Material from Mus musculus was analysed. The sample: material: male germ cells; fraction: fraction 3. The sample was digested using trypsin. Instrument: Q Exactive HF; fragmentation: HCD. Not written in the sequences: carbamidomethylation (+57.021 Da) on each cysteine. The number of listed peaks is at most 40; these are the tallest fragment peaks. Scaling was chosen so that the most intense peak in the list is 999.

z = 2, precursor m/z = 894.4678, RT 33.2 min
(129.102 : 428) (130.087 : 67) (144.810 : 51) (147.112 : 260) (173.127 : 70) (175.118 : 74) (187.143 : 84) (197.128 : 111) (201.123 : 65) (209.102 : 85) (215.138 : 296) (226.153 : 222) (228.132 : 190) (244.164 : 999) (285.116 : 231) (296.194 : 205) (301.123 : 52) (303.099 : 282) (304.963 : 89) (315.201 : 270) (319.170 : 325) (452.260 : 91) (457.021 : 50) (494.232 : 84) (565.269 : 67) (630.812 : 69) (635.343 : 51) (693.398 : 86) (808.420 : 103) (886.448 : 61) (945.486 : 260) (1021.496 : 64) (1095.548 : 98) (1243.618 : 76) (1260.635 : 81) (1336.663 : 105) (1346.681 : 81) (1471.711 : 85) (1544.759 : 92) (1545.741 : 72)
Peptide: LTVQNSSLHDIQHAPK
Assignment confidence: high
Share of listed intensity explained: 71%; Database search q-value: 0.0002; Protein's organism: Mus musculus; Order not fixed by the main ion series: L1-T2, V3-Q4, N5-L8, I11-Q12
Annotated peaks: 129.102 y1-H2O+, 130.087 y1-NH3+, 147.112 y1+, 173.127 internal TV-CO, 187.143 a2+, 197.128 b2-H2O+, 201.123 internal TV, 209.102 internal HA, 215.138 b2+, 226.153 y2-H2O+, 228.132 internal VQ, 244.164 y2+, 296.194 b3-H2O+, 315.201 y3+, 452.260 y4+, 494.232 internal HDIQ, 693.398 y6+, 808.420 y7+, 945.486 y8+, 1095.548 b10+, 1336.663 b12+, 1346.681 y12+, 1544.759 b14+